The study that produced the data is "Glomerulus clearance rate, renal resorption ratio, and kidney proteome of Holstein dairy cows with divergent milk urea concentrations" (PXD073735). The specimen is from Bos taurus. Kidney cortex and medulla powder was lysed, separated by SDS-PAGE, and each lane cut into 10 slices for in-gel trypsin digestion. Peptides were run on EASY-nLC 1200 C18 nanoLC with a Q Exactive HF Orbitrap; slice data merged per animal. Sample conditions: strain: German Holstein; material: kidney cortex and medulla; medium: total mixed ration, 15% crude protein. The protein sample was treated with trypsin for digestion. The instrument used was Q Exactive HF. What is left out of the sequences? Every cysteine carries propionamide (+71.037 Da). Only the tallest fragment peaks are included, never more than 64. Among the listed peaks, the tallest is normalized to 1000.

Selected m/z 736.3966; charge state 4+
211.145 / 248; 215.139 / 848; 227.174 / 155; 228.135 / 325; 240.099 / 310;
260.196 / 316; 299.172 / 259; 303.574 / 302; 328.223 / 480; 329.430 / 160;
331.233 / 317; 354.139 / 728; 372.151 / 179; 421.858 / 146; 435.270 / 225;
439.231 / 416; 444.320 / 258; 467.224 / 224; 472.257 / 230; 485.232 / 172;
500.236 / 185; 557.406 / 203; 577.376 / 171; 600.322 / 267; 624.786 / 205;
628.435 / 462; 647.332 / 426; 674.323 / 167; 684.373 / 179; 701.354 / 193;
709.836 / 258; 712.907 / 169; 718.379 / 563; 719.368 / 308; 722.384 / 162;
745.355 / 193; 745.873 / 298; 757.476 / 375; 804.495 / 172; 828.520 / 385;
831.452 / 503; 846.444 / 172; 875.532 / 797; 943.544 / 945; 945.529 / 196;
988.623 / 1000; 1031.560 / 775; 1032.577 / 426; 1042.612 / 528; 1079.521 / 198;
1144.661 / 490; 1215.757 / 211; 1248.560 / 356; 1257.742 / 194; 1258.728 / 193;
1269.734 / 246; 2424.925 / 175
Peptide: VAGMLQSFQGNDVAAIAGGLVDAEALIALK (prob. 0.90)
Modified residues: none
Formula: C130H216N34O41S
Precursor mass error: -0.3 ppm
Explained intensity: 29%
Source protein: NADH-ubiquinone oxidoreductase 75 kDa subunit, mitochondrial (NDUFS1, P15690)
Residues: 326-355
Species: Bos taurus
Precursor neutral mass: 2941.557 Da
Residues the ladder does not order: V1-G3, M4-L5, S7-D12, V13-A17, G18-L20, L29-K30
Fragment matches:
943.54  y9
1042.61  y10
628.44  y6
828.52  y8
757.48  y7
1248.56  b12
228.14  b3
331.23  y3
260.20  y2
600.32  b6
299.17  int IAGG
444.32  y4
1269.73  y13
472.26  b5
557.41  y5
Likely interfering peptide: TLLLSLLATEIER/2 at m/z 736.44, with b2 215.14, b3 328.22, y5 647.33, y7 831.45, y10 1144.66, y11 1257.74